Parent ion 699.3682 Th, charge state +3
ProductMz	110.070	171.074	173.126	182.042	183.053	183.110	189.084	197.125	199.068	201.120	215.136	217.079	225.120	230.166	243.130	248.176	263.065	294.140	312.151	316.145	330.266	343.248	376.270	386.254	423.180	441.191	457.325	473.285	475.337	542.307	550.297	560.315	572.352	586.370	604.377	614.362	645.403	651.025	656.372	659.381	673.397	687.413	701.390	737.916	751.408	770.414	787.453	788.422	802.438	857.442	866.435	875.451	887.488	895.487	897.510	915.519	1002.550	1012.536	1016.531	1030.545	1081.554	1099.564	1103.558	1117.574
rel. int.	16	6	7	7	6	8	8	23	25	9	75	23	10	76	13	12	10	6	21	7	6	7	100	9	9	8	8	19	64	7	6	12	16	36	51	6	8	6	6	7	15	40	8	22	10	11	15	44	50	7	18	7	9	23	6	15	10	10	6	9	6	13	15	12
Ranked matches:
* ELSEVK[TMT6plex]DSLDM[Oxidation]EVK[TMT6plex] - near certain, 99%
PTMs: a TMT 6/10/11-plex tag on K6, oxidation on M11 and a TMT 6/10/11-plex tag on K14 | Monoisotopic mass: 2095.1124 Da | Bond coverage: 9 of 13 | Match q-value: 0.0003 | Protein: Endophilin-A1 (Sh3gl2, Q62420) | Residues: 123-136 | Precursor neutral mass: 2095.083 Da
Peak labels:
173.126: internal LS-CO
183.110: internal LS-H2O
189.084: internal SE-CO
199.068: internal SE-H2O
201.120: internal LS
215.136: a2
217.079: internal SE
225.120: b2-H2O
230.166: cleaved tag
243.130: b2
263.065: internal DM[Oxidation]
312.151: b3-H2O
316.145: internal SEV
376.270: y1
441.191: b4-H2O
457.325: y2-H2O
473.285: internal K[TMT6plex]D
475.337: y2
542.307: internal K[TMT6plex]DS-H2O
560.315: internal K[TMT6plex]DS
572.352: internal VK[TMT6plex]D
586.370: y3-H2O
604.377: y3
659.381: internal VK[TMT6plex]DS
673.397: internal SEVK[TMT6plex]
687.413: y4-CH4SO
701.390: internal EVK[TMT6plex]D
751.408: y4
802.438: y5-CH4SO
866.435: y5
875.451: y11-NH3^2
897.510: b6-H2O
915.519: b6
1002.550: a7
1012.536: b7-H2O
1030.545: b7
1099.564: b8-H2O
1117.574: b8

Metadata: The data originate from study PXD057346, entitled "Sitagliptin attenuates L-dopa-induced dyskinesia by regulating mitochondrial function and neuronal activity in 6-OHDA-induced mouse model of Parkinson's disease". The biological material was derived from Mus musculus. The sample: run type: fraction series; material: striatum; mixed conditions: vehicle + L-dopa and sitagliptin + L-dopa; fraction: fraction 01. Peptides were produced with trypsin as the protease. Acquisition details: instrument Orbitrap Exploris 240, fragmentation HCD.